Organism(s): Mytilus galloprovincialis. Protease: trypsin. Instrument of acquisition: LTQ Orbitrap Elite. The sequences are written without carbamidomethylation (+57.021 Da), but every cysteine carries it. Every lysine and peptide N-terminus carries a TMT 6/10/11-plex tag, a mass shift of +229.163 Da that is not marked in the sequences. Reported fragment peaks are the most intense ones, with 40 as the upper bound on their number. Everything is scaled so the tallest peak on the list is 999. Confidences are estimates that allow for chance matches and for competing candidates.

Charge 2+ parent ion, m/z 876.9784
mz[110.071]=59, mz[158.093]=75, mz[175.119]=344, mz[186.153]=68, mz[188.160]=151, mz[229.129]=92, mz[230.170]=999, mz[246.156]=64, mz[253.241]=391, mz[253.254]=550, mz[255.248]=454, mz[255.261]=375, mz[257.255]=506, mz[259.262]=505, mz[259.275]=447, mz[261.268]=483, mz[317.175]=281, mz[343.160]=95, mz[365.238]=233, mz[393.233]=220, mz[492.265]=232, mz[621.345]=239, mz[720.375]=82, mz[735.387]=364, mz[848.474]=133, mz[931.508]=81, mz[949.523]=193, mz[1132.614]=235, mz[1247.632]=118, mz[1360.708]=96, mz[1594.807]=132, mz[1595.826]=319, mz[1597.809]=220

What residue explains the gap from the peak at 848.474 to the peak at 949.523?
Difference 101.049, in line with threonine (T) (residue mass 101.048).

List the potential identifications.
YLDNLTWSSVVAR - secure, 99%

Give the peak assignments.
158.093 -> y1-17, 175.119 -> y1, 229.129 -> y2-17, 230.170 -> intact tag, 246.156 -> y2, 343.160 -> internal-LDN, 365.238 -> a1, 393.233 -> b1, 621.345 -> b3, 735.387 -> b4, 848.474 -> b5, 931.508 -> b6-18, 949.523 -> b6, 1132.614 -> y10, 1247.632 -> y11, 1360.708 -> y12